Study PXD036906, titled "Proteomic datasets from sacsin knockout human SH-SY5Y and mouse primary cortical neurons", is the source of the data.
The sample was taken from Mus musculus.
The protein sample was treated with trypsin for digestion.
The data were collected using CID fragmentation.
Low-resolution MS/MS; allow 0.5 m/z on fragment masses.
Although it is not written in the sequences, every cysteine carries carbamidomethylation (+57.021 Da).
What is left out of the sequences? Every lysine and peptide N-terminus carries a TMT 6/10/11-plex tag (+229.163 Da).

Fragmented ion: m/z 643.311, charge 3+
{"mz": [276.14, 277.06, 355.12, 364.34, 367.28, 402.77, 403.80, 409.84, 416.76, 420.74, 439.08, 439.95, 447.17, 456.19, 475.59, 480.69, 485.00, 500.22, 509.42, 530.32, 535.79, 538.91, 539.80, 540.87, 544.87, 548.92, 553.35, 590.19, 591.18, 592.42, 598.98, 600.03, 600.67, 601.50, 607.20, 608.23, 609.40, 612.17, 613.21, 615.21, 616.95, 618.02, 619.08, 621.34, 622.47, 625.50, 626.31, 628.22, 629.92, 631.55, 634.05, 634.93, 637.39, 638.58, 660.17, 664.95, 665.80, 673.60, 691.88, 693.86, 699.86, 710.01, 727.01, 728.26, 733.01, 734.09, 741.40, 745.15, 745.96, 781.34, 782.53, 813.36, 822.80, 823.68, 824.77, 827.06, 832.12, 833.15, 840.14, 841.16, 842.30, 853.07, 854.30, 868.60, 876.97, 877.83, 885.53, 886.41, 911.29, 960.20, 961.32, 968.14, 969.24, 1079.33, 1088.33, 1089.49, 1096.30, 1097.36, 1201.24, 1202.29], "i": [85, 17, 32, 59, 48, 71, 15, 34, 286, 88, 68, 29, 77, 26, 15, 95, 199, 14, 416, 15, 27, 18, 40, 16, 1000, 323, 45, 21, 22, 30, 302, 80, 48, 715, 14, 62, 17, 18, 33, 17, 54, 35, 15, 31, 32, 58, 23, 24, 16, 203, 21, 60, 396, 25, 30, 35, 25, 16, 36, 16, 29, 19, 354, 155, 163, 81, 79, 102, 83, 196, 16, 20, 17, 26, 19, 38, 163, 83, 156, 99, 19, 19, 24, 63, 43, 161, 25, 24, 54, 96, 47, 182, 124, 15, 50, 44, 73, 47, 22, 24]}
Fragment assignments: 439.08 [y(3) +YTR] | 598.98 [y(4) +C] | 727.01 [y(5) +Q] | 840.14 [y(6) +L] | 420.74 [y(6)^2] | 911.29 [y(7) +A] | 968.14 [y(8) +G] | 485.00 [y(8)^2] | 1096.30 [y(9) +Q] | 548.92 [y(9)^2] | 733.01 [b(4)] | 832.12 [b(5) +V] | 960.20 [b(6) +Q] | 480.69 [b(6)^2] | 509.42 [b(7)^2 +G] | 1088.33 [b(8) +A] | 544.87 [b(8)^2] | 601.50 [b(9)^2 +L] | 745.15 [b(11)^2 +QC] | 637.39 [prec-H2O^3] | 734.09 [b(4) 13C] | 833.15 [b(5) 13C] | 841.16 [y(6) 13C] | 961.32 [b(6) 13C] | 969.24 [y(8) 13C] | 1097.36 [y(9) 13C]
ID: EMQDVQGALQCYTR (0.99)
Modifications: only the fixed ones; Calculated mass: 1926.9131 Da; Bond coverage: 8 of 13; Taxon: Mus musculus; Observed mass: 1926.911 Da; Order not shown by the fragments: E1-D4, Y12-R14